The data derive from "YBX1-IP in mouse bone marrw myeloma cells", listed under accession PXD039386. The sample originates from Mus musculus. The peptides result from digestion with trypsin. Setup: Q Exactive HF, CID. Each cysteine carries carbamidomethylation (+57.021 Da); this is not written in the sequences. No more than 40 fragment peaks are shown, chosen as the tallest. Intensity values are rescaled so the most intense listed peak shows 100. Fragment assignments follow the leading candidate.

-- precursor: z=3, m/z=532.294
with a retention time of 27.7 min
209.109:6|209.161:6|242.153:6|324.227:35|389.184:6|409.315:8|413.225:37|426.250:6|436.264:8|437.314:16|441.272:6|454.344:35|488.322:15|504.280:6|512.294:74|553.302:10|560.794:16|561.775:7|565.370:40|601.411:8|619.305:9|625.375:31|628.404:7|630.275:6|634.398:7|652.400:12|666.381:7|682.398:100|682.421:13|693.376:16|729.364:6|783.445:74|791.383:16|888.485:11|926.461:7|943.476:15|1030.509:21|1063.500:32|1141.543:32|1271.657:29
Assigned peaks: 413.225 y(3) +THR; 512.294 y(4) +V; 625.375 y(5) +L; 682.398 y(6) +G; 783.445 y(7) +T; 943.476 y(8) +C; 1030.509 y(9) +S; 1271.657 y(11) +LQ; 324.227 b(3) +PIL; 437.314 b(4) +L; 565.370 b(5) +Q; 652.400 b(6) +S; 1141.543 y(10)-NH3; 409.315 a(4)
Hits:
- PILLQSCTGLVTHR, 99%
Molecular formula: C69H119N21O20S | Share of listed intensity explained: 65% | Cleavages seen: 9 of 13 | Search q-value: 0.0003 | Protein match: Supervillin (Svil, Q8K4L3) | Position in protein: 20-33 | Species: Mus musculus | Peptide ends: one end was not made by the enzyme | Stretches of unproven order: P1-L3, T12-R14